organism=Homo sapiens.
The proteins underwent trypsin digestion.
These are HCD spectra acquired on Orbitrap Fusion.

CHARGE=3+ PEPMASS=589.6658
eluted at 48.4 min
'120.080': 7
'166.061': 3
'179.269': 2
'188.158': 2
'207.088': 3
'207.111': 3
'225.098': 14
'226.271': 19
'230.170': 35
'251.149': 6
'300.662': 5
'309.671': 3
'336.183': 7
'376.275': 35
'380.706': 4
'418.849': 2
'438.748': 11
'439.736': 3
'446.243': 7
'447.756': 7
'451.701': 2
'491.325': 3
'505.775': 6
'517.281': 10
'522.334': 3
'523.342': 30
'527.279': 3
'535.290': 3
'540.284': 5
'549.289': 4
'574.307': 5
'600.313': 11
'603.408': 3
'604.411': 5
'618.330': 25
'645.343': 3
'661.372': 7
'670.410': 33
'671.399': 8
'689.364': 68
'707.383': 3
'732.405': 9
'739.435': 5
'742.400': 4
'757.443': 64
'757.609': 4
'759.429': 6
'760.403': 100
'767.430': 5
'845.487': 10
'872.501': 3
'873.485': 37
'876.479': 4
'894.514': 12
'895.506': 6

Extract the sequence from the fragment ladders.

The uncharged mass of the precursor at m/z 589.6658 (3+) is 1765.976 Da.

y series read C-terminus first; origin at water plus a proton (19.018):
y1 376.275: +357.257 = K(+229.16)
y2 523.342: +147.067 = F
y3 670.410: +147.068 = F
y4 757.443: +87.033 = S
From the last y ion up to MH+: 1009.54 = a gap of unknown composition

b ions: N-terminus first, starting mass one proton (1.007):
b2 446.243: +445.236 = a gap that may be D + T, or E + S, after taking off the terminal +229.16 (this step gives no order)
b3 517.281: +71.038 = A
b4 618.330: +101.049 = T
b5 689.364: +71.034 = A
b6 760.403: +71.039 = A
b7 873.485: +113.082 = L/I

Given the precursor mass, the b ion at 873.485 and the y ion at 757.443 break bonds that are 137.06 apart: H

So far the sequence reads <445.236>ATAALHSFFK[+229.1629], with masses in place of the unread parts. L is written for L/I.

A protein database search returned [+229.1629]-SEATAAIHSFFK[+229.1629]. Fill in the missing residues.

[+229.1629]-SE weighs 445.238, for the gap of 445.236.
Calculated mass 1765.977 Da; observed 1765.976 Da.

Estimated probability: 0.99
Fragment annotation:
120.080: immonium F
207.088: int. HS-H2O
225.098: int. HS
230.170: cleaved tag
251.149: int. IH
376.275: y1
438.748: y5-H2O++
446.243: b2
447.756: y5++
505.775: b8++
517.281: b3
523.342: y2
540.284: b9-H2O++
549.289: b9++
600.313: b4-H2O
618.330: b4
661.372: y10++
670.410: y3
689.364: b5
732.405: a6
739.435: y4-H2O
757.443: y4
760.403: b6
845.487: a7
873.485: b7